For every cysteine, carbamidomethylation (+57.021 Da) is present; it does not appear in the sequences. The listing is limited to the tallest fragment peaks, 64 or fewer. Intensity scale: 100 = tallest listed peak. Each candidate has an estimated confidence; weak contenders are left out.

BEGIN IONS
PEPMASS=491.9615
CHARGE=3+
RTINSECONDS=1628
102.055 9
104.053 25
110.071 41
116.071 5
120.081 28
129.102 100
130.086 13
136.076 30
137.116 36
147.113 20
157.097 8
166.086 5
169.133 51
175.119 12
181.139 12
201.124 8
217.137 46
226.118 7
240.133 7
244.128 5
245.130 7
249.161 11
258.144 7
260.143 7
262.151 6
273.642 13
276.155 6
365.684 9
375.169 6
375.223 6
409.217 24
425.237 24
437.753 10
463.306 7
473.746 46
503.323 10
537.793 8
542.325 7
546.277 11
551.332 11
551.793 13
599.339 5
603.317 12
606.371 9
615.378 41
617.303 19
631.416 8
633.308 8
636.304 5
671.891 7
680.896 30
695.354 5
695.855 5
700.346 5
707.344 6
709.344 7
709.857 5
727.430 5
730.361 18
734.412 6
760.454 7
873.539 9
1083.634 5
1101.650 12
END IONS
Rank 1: IMKDILEKKVEK 0.99
PTMs: none
Elemental formula: C66H120N16O19S
Monoisotopic mass: 1472.8636 Da
Mass error: -0.7 ppm
Intensity explained: 42%
Protein: Heat shock protein HSP 90-alpha (HSP90AA1, P07900)
Protein's organism: Homo sapiens
Precursor neutral mass: 1472.863 Da
Residues whose order the peaks leave open: D4-I5
Annotated peaks: 147.113 (y1) | 276.155 (y2) | 375.223 (y3) | 503.323 (y4) | 631.416 (y5) | 760.454 (y6) | 873.539 (y7) | 1101.650 (y9) | 551.332 (y9(2+)) | 615.378 (y10(2+)) | 680.896 (y11(2+)) | 245.130 (b2) | 129.102 (y1-H2O) | 130.086 (y1-NH3) | 258.144 (y2-H2O) | 1083.634 (y9-H2O) | 542.325 (y9-H2O(2+)) | 606.371 (y10-H2O(2+)) | 671.891 (y11-H2O(2+)) | 217.137 (a2) | 375.169 (internal-MKD) | 102.055 (E immonium) | 104.053 (M immonium)

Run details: The sample was taken from Homo sapiens. Experimental condition: material: cell lysate; method: SILAC, Q Exactive; silac pair: MCF-10A vs MCF-7. Proteins were digested with trypsin. Ion dissociation was performed by HCD.